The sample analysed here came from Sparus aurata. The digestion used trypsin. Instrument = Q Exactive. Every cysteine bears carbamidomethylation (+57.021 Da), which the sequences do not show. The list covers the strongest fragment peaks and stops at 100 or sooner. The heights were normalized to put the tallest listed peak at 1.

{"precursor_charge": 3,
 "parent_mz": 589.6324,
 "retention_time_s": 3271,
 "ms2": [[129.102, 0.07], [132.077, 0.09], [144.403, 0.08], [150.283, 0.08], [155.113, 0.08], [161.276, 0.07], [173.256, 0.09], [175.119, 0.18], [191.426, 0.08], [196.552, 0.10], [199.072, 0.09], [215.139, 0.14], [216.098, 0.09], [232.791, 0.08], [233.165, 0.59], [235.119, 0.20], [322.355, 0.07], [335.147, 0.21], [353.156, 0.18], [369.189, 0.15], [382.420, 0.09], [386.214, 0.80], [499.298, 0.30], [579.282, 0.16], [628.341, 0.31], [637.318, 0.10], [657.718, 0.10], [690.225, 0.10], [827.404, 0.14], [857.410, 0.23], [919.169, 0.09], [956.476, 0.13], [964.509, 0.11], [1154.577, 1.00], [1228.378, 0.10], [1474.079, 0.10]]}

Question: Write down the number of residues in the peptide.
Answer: It has 15 residues.

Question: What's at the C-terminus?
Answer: Arginine, written R.

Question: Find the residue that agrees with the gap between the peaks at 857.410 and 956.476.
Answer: The gap is 99.066, which matches valine (V), residue mass 99.068.

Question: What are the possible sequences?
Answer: LFSQHPTVNDELPNR
Reliability: very high, 99%

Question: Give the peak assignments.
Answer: y10 1154.58 | y3 386.21 | a2 233.17 | y5 628.34 | y4 499.30 | y7 857.41 | internal-SQH-H2O 335.15 | internal-HP 235.12 | internal-SQH 353.16 | y1 175.12 | y3-NH3 369.19 | y14 2+ 827.40 | y8 956.48 | y11-H2O 2+ 637.32 | internal-SQ 216.10

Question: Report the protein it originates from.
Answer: Flavin-containing monooxygenase (LOC115592073, A0A671V0K1), residues 310 to 324.

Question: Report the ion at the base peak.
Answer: That peak, m/z 1154.577, is y10: the last 10 residues (PTVNDELPNR), charge 1+.